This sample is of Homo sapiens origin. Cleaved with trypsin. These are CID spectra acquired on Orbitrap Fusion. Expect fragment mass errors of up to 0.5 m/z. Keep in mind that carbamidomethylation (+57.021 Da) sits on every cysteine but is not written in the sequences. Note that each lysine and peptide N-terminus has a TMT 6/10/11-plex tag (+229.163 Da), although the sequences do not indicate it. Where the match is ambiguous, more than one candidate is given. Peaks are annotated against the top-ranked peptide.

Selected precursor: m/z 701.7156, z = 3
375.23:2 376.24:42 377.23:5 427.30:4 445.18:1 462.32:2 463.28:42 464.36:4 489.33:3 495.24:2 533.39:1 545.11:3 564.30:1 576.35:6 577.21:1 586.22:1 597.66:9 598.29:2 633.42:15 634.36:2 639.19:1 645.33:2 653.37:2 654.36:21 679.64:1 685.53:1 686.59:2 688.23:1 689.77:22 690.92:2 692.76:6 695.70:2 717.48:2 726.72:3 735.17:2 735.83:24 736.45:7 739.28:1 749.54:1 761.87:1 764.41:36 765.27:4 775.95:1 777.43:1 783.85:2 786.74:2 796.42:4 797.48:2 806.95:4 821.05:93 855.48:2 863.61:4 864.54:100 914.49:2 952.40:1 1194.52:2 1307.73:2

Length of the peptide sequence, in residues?
14 residues in total.

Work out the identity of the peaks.
376.24 = y1, 463.28 = y2, 633.42 = y4, 796.42 = y5, 1194.52 = b8, 597.66 = b8++, 654.36 = b9++, 735.83 = b10++, 764.41 = b11++, 821.05 = b12++, 864.54 = b13++, 645.33 = b9-H2O++, 377.23 = y1 isotope, 464.36 = y2 isotope, 634.36 = y4 isotope, 797.48 = y5 isotope

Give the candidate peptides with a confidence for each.
EATEYEIELYGISK, probability 99%

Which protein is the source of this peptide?
Tenascin (TNC, P24821), residues 1682 to 1695.

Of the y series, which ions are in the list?
y1, y2, y4 and y5.

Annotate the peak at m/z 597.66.
Peak m/z 597.66 -> b8++: the first 8 residues (EATEYEIE), charge 2+.

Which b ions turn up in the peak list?
b8, b9, b10, b11, b12 and b13.